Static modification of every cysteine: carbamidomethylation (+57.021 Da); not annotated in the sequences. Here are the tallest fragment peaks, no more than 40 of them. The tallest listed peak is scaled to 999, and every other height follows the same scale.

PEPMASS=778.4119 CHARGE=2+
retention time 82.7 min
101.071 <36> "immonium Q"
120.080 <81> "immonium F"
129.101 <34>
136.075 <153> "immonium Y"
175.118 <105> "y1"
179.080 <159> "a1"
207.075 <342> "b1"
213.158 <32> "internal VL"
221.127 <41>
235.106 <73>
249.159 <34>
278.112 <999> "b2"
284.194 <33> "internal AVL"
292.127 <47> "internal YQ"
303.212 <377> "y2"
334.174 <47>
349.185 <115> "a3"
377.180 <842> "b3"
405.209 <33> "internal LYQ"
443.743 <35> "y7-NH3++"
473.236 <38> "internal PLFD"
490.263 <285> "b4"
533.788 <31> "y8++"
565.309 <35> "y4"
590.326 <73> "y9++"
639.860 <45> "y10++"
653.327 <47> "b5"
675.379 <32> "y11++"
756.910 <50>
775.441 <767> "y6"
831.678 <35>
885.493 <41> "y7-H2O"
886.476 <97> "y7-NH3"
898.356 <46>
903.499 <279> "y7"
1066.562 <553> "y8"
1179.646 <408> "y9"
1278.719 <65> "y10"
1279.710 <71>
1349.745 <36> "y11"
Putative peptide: [Carbamyl]-YAVLYQPLFDKR, probability 99%
Elemental formula: C74H110N18O19
Theoretical neutral mass: 1554.8195 Da
Share of listed intensity explained: 94%
Source protein: Nucleosome assembly protein 1-like 1 (NAP1L1, P55209)
Species: Homo sapiens
Order taken from the database: P7-L8, F9-D10

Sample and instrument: Biological source: Homo sapiens. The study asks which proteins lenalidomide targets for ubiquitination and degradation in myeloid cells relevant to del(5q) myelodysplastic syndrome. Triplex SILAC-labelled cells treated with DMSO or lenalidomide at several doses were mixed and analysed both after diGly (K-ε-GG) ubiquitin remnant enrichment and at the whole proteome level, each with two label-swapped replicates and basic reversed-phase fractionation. Sample details: extract: whole proteome; method: triplex SILAC (light/medium/heavy), basic reversed-phase fractionation, Q Exactive; silac mix: light lenalidomide 1 uM, medium lenalidomide 10 uM, heavy DMSO; fraction: 22. Proteolytic enzyme: trypsin. Tandem mass spectra were obtained by HCD.